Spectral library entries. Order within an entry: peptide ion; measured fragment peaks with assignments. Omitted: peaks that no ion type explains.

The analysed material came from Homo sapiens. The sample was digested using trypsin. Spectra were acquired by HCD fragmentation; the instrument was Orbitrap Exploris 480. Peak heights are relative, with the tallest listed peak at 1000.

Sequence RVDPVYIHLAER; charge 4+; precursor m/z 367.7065
136.0759, 509 immonium Y
169.1335, 103 internal PV-CO
175.1192, 193 y1
197.1286, 53 internal PV
223.1554, 114 internal IH-CO
228.1821, 96 a2
251.1503, 181 internal IH
256.1769, 191 b2
313.1746, 1000 y5^2
369.7167, 148 y6^2
371.2040, 912 b3
375.1990, 300 y3
414.2139, 131 internal YIH
451.2499, 251 y7^2
468.2567, 682 b4
488.2832, 533 y4
500.7832, 33 y8^2
527.2977, 12 internal YIHL
539.3293, 37 a5
567.3242, 41 b5
608.3178, 25 y5-NH3
625.3423, 615 y5
738.4261, 97 y6
901.4904, 69 y7
1000.5649, 13 y8
Confidence in the match: secure, 99%